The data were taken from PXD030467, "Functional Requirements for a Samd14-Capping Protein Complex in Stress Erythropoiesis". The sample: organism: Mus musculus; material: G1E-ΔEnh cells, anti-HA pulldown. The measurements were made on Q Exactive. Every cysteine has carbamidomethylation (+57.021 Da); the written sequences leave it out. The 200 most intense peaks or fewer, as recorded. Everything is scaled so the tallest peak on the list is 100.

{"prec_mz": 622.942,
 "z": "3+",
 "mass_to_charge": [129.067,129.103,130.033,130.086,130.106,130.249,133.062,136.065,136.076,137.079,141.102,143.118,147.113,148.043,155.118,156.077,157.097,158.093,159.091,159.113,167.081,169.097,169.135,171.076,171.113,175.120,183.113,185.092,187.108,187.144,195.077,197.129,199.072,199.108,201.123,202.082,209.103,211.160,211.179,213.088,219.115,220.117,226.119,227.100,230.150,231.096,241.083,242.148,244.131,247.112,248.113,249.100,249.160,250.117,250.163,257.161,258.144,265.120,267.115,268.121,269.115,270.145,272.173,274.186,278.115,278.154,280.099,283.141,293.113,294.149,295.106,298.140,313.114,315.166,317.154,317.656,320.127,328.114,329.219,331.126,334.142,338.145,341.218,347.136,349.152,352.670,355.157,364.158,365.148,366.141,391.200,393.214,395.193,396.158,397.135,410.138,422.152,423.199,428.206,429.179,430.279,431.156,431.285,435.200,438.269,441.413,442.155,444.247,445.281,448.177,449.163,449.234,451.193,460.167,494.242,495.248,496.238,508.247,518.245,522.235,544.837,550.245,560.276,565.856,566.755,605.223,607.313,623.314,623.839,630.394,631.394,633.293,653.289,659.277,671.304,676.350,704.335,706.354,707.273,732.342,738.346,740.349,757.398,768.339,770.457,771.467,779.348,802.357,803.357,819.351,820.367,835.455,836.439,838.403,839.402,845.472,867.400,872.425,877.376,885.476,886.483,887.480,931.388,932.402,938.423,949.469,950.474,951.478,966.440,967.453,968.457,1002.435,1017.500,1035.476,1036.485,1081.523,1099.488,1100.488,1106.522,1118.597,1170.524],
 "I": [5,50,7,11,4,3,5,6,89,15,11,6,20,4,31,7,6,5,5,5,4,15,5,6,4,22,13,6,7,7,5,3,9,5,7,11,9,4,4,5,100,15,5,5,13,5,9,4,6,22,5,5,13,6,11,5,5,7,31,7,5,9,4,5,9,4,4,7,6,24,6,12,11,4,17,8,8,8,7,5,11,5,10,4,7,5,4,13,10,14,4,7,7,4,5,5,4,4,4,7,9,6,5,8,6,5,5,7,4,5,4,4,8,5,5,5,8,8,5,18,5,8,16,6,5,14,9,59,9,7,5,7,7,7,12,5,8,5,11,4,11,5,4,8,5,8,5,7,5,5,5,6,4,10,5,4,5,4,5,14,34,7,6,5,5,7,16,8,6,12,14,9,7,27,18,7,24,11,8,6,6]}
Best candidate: M[+15.9949]VSPEHAPAEMYDVM[+15.9949]K (99%)
Mods: oxidation on M1 and oxidation on M15
Measured neutral mass: 1865.804 Da
Order not fixed by the main ion series: M1-V2, P4-H6
Peak labels: y1-H2O at 129.10; y1-NH3 at 130.09; y1-H2O iso1 at 130.11; Imm-Y at 136.08; Imm-Y iso1 at 137.08; y1 at 147.11; b2-CH4SO at 183.11; a2 at 219.12; a2 iso1 at 220.12; y2-CH4SO at 230.15; b2 at 247.11; b2 iso1 at 248.11; b3-CH4SO at 270.15; y2 at 294.15; internal-PAE at 298.14; y3-CH4SO at 329.22; b3 at 334.14; internal-EHA at 338.15; b6^2 at 349.15; internal-PEH at 364.16; y3 at 393.21; internal-MYD at 410.14; internal-PAEM at 429.18; internal-PEHA at 435.20; y4-CH4SO at 444.25; internal-SPEH at 451.19; b5-CH4SO at 496.24; y4 at 508.25; y9-CH4SO^2 at 518.25; y9^2 at 550.25; y5-CH4SO at 607.31; b6-CH4SO at 633.29; y5-H2O at 653.29; y5 at 671.30; b7-CH4SO at 704.34; internal-PAEMYD at 707.27; y6-CH4SO at 738.35; a7 at 740.35; b7 at 768.34; y6 at 802.36; y6 iso1 at 803.36; y7-CH4SO at 867.40; b9-CH4SO at 872.43; y7 at 931.39; y7 iso1 at 932.40; y8-CH4SO at 938.42; y8 at 1002.44; y9-CH4SO at 1035.48; y9-CH4SO iso1 at 1036.49; y9 at 1099.49; y9 iso1 at 1100.49; y10-CH4SO at 1106.52; y10 at 1170.52